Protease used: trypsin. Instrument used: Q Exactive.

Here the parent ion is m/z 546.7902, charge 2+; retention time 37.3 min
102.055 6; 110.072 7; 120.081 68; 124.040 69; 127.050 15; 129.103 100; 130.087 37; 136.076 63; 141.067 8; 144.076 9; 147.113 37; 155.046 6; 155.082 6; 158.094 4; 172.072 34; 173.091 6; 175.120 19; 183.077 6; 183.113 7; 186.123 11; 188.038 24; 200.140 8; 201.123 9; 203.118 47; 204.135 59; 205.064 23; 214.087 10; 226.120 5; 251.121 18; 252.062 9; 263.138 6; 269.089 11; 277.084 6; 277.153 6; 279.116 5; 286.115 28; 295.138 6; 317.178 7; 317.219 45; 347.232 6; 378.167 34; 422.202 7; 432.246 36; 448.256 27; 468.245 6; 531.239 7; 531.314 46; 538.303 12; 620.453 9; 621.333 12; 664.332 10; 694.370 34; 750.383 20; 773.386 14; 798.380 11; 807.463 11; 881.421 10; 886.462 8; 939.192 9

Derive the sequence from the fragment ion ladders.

The neutral mass calculated from the precursor m/z 546.7902 and charge 2+ is 1091.566 Da.

y ions in order from the C-terminus, measured from water plus a proton (19.018):
y1 147.113: +128.095 = K
y2 204.135: +57.022 = G
y3 317.219: +113.084 = L/I
y4 432.246: +115.027 = D
y5 531.314: +99.068 = V
y7 807.463: +276.149 = a gap (could be L/I + Y, in either order)
From the end of the y ladder to the whole peptide (MH+): 285.11 = residues not identified by this step

b ladder from the N-terminus, baseline proton = 1.007:
b2 172.072: +171.065 = a gap (could be G + N, in either order)
b3 286.115: +114.043 = N

Partial sequence: <gap 171.065>N<gap 276.149>VDLGK. I and L are not distinguished.

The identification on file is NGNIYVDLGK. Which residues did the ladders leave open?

171.065: NG, 171.064 by calculation
276.149: IY, 276.147 by calculation
Peptide mass: 1091.561 Da (calculated).

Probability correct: 0.99
Explained peaks:
* 129.103 = y1-H2O+
* 136.076 = imm. Y
* 204.135 = y2+
* 531.314 = y5+
* 317.219 = y3+
* 130.087 = y1-NH3+
* 147.113 = y1+
* 432.246 = y4+
* 378.167 = int YVD
* 172.072 = b2+
* 286.115 = b3+
* 269.089 = b3-NH3+
* 186.123 = y2-H2O+
* 807.463 = y7+
* 144.076 = a2+
* 155.046 = b2-NH3+